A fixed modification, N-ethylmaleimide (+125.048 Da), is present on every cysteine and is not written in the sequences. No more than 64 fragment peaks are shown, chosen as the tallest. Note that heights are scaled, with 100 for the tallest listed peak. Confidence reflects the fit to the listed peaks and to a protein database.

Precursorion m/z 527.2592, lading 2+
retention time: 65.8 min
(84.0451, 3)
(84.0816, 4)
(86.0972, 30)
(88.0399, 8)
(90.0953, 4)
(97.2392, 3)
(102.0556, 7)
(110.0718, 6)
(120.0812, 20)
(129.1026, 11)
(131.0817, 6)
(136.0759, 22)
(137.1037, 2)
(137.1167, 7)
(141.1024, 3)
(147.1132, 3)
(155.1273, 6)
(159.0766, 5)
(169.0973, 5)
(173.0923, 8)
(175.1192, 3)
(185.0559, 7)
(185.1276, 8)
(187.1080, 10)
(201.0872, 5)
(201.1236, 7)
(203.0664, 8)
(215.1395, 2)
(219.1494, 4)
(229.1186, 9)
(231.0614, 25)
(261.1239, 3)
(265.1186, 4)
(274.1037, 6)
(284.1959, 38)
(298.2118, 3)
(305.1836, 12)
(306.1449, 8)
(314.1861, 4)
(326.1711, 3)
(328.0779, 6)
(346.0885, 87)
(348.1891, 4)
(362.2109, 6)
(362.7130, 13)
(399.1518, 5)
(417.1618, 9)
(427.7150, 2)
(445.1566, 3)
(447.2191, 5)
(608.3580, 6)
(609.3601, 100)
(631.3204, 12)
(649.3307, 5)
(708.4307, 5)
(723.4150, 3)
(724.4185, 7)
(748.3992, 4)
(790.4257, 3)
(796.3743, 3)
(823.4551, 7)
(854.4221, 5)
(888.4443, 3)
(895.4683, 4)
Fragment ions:
  86.0972 imm(L/I)
  88.0399 a1
  185.1276 y1
  201.1236 internal LD-CO
  203.0664 a2
  229.1186 internal LD
  231.0614 b2
  284.1959 y2
  305.1836 y5²⁺
  326.1711 internal PLD
  328.0779 b3-H2O
  346.0885 b3
  417.1618 a4
  445.1566 b4
  609.3601 y5
  708.4307 y6
  823.4551 y7
Interpretation: DDDVPLDVR(+10.01)
Estimated confidence: 0.98
Alternatives: none found
Monoisotopic mass: 1052.5014 Da; Neutral mass: 1052.504 Da; Stretches of unproven order: P5-D7

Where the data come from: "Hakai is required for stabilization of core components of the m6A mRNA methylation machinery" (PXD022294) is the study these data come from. The sample is from Drosophila melanogaster. Sample conditions: strain: S2R+; material: cells; silac mix: Hakai knockdown (heavy) vs lacZ control knockdown (light), forward. The protein sample was treated with trypsin for digestion. Spectra were acquired by HCD fragmentation; the instrument was Q Exactive Plus.